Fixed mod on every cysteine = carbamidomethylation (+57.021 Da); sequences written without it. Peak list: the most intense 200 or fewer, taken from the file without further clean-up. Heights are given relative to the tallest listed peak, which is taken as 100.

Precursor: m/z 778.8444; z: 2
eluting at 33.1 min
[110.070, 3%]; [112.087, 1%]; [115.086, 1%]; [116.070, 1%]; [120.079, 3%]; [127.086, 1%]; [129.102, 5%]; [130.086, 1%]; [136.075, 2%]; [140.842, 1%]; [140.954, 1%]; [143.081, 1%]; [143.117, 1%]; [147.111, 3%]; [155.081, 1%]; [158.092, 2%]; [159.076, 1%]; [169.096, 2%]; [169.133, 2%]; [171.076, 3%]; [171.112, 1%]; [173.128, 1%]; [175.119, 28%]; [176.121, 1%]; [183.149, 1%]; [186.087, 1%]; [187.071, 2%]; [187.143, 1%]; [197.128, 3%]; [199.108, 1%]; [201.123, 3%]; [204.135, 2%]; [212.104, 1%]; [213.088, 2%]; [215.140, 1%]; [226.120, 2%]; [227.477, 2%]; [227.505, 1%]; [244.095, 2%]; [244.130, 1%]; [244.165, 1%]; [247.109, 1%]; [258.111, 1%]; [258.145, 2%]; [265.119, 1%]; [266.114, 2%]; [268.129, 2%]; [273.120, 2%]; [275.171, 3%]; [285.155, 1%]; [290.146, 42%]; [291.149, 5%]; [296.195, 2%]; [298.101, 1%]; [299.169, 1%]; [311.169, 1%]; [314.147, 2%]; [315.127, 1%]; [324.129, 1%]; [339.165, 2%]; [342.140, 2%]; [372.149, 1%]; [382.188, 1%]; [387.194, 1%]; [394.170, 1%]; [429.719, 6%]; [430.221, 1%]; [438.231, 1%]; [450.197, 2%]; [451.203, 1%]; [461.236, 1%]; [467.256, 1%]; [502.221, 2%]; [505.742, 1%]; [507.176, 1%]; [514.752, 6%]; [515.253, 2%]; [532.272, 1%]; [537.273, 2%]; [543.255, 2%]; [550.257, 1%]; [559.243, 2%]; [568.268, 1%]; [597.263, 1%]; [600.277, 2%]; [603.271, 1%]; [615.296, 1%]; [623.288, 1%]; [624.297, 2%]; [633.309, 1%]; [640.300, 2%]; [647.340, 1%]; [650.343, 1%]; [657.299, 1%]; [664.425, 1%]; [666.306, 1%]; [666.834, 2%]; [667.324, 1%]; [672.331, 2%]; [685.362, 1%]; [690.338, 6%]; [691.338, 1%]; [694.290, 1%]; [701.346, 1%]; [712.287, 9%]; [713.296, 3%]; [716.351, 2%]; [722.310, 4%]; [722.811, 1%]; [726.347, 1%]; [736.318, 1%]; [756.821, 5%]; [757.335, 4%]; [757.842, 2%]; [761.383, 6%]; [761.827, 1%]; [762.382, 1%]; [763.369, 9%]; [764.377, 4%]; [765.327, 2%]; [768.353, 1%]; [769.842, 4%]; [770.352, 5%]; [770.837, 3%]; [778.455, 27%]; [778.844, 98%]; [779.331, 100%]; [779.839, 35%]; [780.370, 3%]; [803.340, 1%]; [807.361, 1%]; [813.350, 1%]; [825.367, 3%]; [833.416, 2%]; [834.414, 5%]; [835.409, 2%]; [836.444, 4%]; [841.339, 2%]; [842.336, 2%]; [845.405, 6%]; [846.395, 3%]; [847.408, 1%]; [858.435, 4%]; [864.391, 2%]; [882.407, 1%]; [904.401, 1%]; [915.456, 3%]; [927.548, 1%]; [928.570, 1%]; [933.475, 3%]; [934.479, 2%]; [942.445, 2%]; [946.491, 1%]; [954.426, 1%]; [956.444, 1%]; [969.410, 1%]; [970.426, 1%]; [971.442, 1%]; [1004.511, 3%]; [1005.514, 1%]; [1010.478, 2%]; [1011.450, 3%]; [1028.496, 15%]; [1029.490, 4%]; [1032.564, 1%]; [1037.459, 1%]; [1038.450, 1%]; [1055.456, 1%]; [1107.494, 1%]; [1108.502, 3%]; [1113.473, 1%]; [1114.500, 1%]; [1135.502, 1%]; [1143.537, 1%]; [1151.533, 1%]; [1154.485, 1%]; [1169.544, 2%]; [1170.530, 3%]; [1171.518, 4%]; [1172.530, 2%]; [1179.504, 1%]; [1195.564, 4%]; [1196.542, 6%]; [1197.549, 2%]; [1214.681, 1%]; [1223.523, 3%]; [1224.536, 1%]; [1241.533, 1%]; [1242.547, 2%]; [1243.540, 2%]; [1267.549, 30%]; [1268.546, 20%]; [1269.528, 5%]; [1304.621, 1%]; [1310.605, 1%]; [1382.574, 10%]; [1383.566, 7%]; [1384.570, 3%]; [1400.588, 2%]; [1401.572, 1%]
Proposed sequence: LGQEFDEITPDDR and a sodium ion in place of a proton (+21.982 Da), position not fixed by the fragments
Conf.: fairly high, 90%
Neutral mass: 1555.674 Da
Fragment ions:
mz,ion
112.087,imm(R-NH3)
120.079,imm(F)
143.117,a2
158.092,y1-NH3
171.112,b2
175.119,y1
176.121,y1 isotope
186.087,int(GQ)
187.143,int(IT-CO)
197.128,int(IT-H2O)
199.108,int(TP)
213.088,int(PD)
215.140,int(IT)
273.120,y2-NH3
290.146,y2
291.149,y2 isotope
299.169,b3
450.197,b4
451.203,b4 isotope
502.221,y4
597.263,b5
603.271,y5
694.290,b6-H2O
712.287,b6
713.296,b6 isotope
716.351,y6
722.310,y12^2+
722.811,y12^2+ isotope
769.842,prec-H2O^2+
778.844,prec^2+
841.339,b7
842.336,b7 isotope
845.405,y7
954.426,b8
1037.459,b9-H2O
1038.450,b9-NH3
1055.456,b9
1107.494,y9
1135.502,b10-NH3
1267.549,b11
1268.546,b11 isotope
1382.574,b12
1383.566,b12 isotope
1384.570,b12 2nd isotope

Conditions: Organism: Bos taurus. Rumen epithelium ground in liquid nitrogen, lysed in urea buffer, reduced, alkylated, acetone precipitated, trypsin digested and C18 desalted. Label-free nanoLC-MS/MS on a C18 column with a Q Exactive HF, data-dependent top-40 HCD. Conditions of this sample: strain: Holstein; material: rumen epithelium. Peptides were generated by digestion with trypsin. For these measurements the instrument was Q Exactive HF and fragmentation was done by HCD.